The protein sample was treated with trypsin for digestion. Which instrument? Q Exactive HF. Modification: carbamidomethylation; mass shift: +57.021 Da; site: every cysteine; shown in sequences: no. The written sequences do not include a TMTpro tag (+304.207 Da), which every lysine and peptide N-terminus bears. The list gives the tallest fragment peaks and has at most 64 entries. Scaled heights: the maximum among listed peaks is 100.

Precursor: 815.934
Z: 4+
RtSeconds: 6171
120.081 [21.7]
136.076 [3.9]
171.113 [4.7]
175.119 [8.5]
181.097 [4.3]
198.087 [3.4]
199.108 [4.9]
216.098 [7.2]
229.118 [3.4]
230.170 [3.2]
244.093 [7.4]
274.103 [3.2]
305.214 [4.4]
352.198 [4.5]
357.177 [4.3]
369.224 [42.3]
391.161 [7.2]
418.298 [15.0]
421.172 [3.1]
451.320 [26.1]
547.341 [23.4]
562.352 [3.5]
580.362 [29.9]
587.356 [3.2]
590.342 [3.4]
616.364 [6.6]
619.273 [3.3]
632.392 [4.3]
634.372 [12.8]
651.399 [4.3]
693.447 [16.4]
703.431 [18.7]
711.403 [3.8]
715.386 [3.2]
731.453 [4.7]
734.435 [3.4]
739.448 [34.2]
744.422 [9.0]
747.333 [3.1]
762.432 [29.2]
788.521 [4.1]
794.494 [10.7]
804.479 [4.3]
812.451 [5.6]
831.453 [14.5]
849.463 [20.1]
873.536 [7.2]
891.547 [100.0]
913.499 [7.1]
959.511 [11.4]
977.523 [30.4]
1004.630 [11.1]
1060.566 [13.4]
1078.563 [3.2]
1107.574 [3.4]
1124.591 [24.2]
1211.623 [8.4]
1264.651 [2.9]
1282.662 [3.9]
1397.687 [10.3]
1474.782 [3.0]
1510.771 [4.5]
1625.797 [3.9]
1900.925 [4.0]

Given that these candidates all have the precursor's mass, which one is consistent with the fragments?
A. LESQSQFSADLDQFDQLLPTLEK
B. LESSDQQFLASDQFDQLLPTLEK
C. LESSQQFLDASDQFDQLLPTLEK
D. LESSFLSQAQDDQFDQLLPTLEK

(A)
The b and y ions that match come to 19 for A, 12 for B, 15 for C and 12 for D.

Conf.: 0.99
Annotated peaks: 120.08 = Imm-F, 171.11 = int. PT-CO, 181.10 = int. PT-H2O, 198.09 = int. SQ-H2O, 199.11 = int. PT, 216.10 = int. SQ, 229.12 = int. DL, 244.09 = int. DQ, 274.10 = int. SAD, 305.21 = whole tag, 357.18 = int. LDQ, 391.16 = int. DQF, 418.30 = b1, 421.17 = int. FSAD, 451.32 = y1, 547.34 = b2, 562.35 = y2-H2O, 580.36 = y2, 616.36 = b3-H2O, 634.37 = b3, 693.45 = y3, 734.44 = a4, 744.42 = b4-H2O, 762.43 = b4, 794.49 = y4, 831.45 = b5-H2O, 849.46 = b5, 873.54 = y5-H2O, 891.55 = y5, 959.51 = b6-H2O, 977.52 = b6, 1004.63 = y6, 1060.57 = y16-NH3 2+, 1107.57 = b7-NH3, 1124.59 = b7, 1211.62 = b8, 1264.65 = b9-H2O, 1282.66 = b9, 1397.69 = b10, 1510.77 = b11, 1625.80 = b12, 1900.93 = b14